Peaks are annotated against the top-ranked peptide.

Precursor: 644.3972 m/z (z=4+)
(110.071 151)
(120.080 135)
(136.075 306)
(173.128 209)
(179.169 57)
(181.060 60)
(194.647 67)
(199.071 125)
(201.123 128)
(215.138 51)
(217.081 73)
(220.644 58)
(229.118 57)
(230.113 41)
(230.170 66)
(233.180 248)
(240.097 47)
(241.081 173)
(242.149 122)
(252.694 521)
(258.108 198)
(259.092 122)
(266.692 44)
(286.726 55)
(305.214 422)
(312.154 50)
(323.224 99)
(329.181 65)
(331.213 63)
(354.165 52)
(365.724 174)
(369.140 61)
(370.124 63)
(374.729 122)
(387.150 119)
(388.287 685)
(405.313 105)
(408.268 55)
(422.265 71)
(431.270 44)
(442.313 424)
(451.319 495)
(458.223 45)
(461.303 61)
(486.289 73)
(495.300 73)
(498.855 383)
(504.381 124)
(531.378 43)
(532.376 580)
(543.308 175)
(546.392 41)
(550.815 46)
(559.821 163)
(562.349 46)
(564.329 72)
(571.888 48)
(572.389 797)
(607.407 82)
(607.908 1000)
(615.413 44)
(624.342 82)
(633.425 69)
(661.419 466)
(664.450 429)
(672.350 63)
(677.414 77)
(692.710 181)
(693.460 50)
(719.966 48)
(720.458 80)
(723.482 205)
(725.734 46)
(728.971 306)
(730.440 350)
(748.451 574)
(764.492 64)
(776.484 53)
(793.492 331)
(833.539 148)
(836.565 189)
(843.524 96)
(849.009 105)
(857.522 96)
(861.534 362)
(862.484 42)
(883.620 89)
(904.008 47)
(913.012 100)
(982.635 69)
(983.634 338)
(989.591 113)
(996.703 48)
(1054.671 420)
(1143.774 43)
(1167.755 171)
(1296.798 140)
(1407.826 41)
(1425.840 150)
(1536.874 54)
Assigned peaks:
ion	m/z
y1 +K(tmtpro)	451.319
y2 +K(tmtpro)	883.620
y2++	442.313
y3 +L	996.703
y3++	498.855
y4 +F	1143.774
y4++	572.389
y5++ +A	607.908
y6++ +I	664.450
y7++ +E	728.971
y8++ +E	793.492
y9++ +Q	857.522
b2 +K(tmtpro)V	532.376
b2++	266.692
b3 +E	661.419
b3++	331.213
b4 +S	748.451
b4++	374.729
b5 +L	861.534
b5++	431.270
b6 +Q	989.591
b6++	495.300
b7++ +E	559.821
b8++ +E	624.342
y7-H2O++	719.966
y7-NH3++	720.458
y9-NH3++	849.009
b4-H2O	730.440
b4-H2O++	365.724
b5-H2O	843.524
b5-H2O++	422.265
b7-H2O++	550.815
a1	405.313
a2	504.381
a3	633.425
a5	833.539
int SL-CO	173.128
int ES-H2O	199.071
int SL	201.123
int ES	217.081
int VE	229.118
int QE-CO	230.113
int QE-H2O	240.097
int EE-H2O	241.081
int LQ	242.149
int QE	258.108
int EE	259.092
int SLQ	329.181
int QEE-H2O	369.140
int QEE	387.150
int ESLQ	458.223
int LK(tmtpro)	546.392
int FLK(tmtpro)	693.460
int AFLK(tmtpro)	764.492
F immonium	120.080
intact tag	305.214
Possible identities: {"K(tmtpro)VESLQEEIAFLK(tmtpro)K(tmtpro)": "confident"}
Mods: a TMTpro tag on K1, a TMTpro tag on K13 and a TMTpro tag on K14
Formula: C100[13C]21H203N21[15N]6O32
Theoretical neutral mass: 2573.5614 Da
Matched intensity: 66%
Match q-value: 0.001
Protein: Vimentin (VIM, P08670)
Taxon: Homo sapiens
Measured neutral mass: 2573.560 Da

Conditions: Organism: Homo sapiens. Digest: trypsin. Acquired on Orbitrap Exploris 480 with HCD.